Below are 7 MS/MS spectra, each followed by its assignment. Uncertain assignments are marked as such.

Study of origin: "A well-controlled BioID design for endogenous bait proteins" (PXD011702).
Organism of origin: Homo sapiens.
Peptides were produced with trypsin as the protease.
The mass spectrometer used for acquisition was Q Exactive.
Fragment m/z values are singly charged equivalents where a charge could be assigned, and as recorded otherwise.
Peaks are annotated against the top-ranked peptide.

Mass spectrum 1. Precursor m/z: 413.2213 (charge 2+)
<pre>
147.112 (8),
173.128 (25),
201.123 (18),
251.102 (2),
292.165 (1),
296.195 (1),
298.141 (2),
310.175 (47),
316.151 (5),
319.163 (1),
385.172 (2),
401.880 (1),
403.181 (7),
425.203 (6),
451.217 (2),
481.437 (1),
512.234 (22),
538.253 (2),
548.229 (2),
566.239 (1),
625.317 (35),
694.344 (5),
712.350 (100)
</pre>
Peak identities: [(147.112, "y1+"), (310.175, "y2+"), (425.203, "y3+"), (512.234, "y4+"), (625.317, "y5+"), (712.350, "y6+"), (201.123, "b2+"), (292.165, "y2-H2O+"), (694.344, "y6-H2O+"), (296.195, "b3-H2O+"), (173.128, "a2+"), (298.141, "int(LSD-H2O)"), (316.151, "int(LSD)"), (403.181, "int(SLSD)")]
Suggested sequence: ISLSDYK
Confidence: confident
Next best: nothing close

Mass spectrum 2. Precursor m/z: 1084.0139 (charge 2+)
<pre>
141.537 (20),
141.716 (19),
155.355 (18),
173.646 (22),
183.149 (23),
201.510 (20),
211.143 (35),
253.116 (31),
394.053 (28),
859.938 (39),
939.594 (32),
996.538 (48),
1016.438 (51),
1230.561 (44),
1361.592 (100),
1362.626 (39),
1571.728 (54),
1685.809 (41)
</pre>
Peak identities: [(253.116, "y2+"), (1230.561, "b12+"), (1361.592, "b13+"), (1571.728, "b15+"), (183.149, "int(PI-CO)"), (211.143, "int(PI)")]
Suggested sequence: SKDEAQDNGATIMPIITESF
Confidence: fairly confident
Next best: nothing close

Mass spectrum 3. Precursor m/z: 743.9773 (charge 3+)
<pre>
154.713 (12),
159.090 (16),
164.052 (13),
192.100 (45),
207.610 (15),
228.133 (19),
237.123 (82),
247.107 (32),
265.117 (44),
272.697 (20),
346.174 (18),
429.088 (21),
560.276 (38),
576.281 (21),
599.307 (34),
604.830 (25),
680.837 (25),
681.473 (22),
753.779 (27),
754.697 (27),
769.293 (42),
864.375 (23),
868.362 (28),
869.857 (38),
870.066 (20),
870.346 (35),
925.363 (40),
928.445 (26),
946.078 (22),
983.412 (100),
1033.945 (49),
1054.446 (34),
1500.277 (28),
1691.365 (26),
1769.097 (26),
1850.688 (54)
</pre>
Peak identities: [(769.293, "y4+"), (868.362, "y5+"), (1054.446, "y6+"), (869.857, "y12++"), (983.412, "y14++"), (1033.945, "y15++"), (265.117, "b2+"), (925.363, "y13-NH3++"), (247.107, "b2-H2O+"), (346.174, "b3-H2O+"), (237.123, "a2+"), (228.133, "int(VQ)"), (159.090, "Imm-W")]
Suggested sequence: YTVQDESHSEWVSC[+305.0682]VR
Confidence: doubtful
Next best: nothing close

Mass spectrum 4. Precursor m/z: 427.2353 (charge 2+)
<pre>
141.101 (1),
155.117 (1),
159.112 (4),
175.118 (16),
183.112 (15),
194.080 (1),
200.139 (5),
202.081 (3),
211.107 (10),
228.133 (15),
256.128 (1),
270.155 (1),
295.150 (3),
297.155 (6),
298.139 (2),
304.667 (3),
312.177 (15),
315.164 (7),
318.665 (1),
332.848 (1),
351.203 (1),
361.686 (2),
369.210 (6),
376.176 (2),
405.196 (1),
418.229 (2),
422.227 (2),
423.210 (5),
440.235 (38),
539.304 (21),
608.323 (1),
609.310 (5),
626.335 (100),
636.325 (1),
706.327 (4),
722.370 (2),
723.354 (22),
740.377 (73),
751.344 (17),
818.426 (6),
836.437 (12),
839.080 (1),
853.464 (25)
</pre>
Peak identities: [(175.118, "y1+"), (312.177, "y2+"), (440.235, "y3+"), (539.304, "y4+"), (270.155, "y4++"), (626.335, "y5+"), (740.377, "y6+"), (228.133, "b2+"), (315.164, "b3+"), (295.150, "y2-NH3+"), (422.227, "y3-H2O+"), (423.210, "y3-NH3+"), (608.323, "y5-H2O+"), (609.310, "y5-NH3+"), (304.667, "y5-H2O++"), (722.370, "y6-H2O+"), (723.354, "y6-NH3+"), (361.686, "y6-H2O++"), (211.107, "b2-NH3+"), (297.155, "b3-H2O+"), (298.139, "b3-NH3+"), (200.139, "a2+"), (418.229, "prec-H2O++"), (853.464, "prec+"), (202.081, "int(NS)")]
Suggested sequence: LNSVQHR
Confidence: confident
Next best: nothing close

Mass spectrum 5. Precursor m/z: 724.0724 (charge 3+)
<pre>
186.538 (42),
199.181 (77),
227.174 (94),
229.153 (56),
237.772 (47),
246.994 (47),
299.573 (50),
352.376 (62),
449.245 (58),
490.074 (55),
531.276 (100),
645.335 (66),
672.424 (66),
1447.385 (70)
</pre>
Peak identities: nothing assigned
Suggested sequence: not identified

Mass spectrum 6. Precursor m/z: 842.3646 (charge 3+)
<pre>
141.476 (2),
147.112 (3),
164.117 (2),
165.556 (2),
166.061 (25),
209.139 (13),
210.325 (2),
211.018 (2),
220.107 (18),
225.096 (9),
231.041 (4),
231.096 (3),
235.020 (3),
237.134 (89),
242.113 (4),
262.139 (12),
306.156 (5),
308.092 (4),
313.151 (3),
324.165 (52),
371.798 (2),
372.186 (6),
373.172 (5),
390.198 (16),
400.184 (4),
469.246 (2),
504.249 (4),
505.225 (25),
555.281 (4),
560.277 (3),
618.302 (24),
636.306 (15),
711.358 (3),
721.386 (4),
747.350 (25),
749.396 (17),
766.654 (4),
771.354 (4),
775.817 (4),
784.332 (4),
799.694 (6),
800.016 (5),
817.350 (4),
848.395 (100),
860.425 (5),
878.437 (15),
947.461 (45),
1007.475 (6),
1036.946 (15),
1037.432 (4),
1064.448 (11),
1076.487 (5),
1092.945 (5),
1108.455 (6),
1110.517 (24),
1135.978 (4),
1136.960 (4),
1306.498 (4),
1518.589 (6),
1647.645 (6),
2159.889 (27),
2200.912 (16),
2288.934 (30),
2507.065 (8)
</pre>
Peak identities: [(147.112, "y1+"), (262.139, "y2+"), (390.198, "y3+"), (505.225, "y4+"), (618.302, "y5+"), (747.350, "y6+"), (848.395, "y7+"), (947.461, "y8+"), (1110.517, "y9+"), (1518.589, "y10+"), (1647.645, "y11+"), (2288.934, "y18+"), (237.134, "b2+"), (324.165, "b3+"), (636.306, "b7+"), (749.396, "b8+"), (878.437, "b9+"), (1007.475, "b10+"), (504.249, "b10++"), (372.186, "y3-H2O+"), (373.172, "y3-NH3+"), (1092.945, "y17-NH3++"), (1135.978, "y18-H2O++"), (306.156, "b3-H2O+"), (860.425, "b9-H2O+"), (209.139, "a2+"), (225.096, "int(HS)"), (231.096, "int(TE)"), (242.113, "int(PSG)"), (313.151, "int(PSGA)")]
Suggested sequence: VHSPSGALEEC[+305.0682]YVTEIDQDK
Confidence: tentative
Next best: nothing close

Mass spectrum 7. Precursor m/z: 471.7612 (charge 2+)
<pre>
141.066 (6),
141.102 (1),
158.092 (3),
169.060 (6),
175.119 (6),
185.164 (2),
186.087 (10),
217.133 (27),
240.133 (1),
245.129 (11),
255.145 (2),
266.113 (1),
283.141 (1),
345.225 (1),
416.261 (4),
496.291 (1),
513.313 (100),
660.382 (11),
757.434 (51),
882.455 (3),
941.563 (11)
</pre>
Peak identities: [(175.119, "y1+"), (345.225, "y3+"), (416.261, "y4+"), (513.313, "y5+"), (660.382, "y6+"), (757.434, "y7+"), (186.087, "b2+"), (283.141, "b3+"), (496.291, "y5-NH3+"), (169.060, "b2-NH3+"), (266.113, "b3-NH3+"), (158.092, "a2+"), (255.145, "a3+"), (217.133, "int(PF-CO)"), (240.133, "int(PAA)"), (245.129, "int(PF)")]
Suggested sequence: ANPFPAAVR
Confidence: confident
Next best: nothing close